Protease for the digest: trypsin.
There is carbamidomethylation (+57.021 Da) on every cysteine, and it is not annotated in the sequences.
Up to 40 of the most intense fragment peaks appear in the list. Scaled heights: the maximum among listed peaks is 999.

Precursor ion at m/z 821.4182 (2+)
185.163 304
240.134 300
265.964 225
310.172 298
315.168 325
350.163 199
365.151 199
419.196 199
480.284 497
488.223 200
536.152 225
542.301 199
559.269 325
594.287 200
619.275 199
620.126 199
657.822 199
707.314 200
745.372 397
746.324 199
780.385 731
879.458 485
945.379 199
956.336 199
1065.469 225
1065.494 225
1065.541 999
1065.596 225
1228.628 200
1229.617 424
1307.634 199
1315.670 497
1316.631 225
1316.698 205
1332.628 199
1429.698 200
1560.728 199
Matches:
1) VLNSYWVGQDAVYK (90%)
Modifications: none
Error: +1.2 ppm
Intensity explained: 40%
Bond coverage: 6 of 13
Residues the ladder does not order: V1-L2, N3-Y5, G8-D10, A11-V12, Y13-K14
Identified fragments:
1065.541	y9
780.385	y7
480.284	y4
879.458	y8
745.372	b6-H2O
315.168	internal LNS
185.163	a2
310.172	y2
1429.698	y12